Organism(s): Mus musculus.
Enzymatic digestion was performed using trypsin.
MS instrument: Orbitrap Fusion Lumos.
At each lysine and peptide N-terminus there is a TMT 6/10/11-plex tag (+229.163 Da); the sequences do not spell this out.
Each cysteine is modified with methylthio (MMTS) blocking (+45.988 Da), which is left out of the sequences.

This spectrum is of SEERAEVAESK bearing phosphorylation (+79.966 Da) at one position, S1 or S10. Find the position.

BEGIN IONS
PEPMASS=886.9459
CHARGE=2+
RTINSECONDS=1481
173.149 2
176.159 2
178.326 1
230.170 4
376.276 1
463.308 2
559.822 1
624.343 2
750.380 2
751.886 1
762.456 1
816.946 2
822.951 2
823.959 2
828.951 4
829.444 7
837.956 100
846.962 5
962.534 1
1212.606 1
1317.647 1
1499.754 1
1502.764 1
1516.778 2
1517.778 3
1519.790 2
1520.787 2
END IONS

The peptide is S(+79.97)EERAEVAESK, with the modification on S1. The modification must be on S1, not on S10, to fit y2 at 463.308, y8++ at 559.822 and y9++ at 624.343.

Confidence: 99%
What each peak is:
- cleaved tag, 230.170
- y1, 376.276
- y2, 463.308
- y8++, 559.822
- y9++, 624.343
- y5, 762.456
- precursor-H3PO4++, 837.956
- y7, 962.534
- b9-H3PO4, 1212.606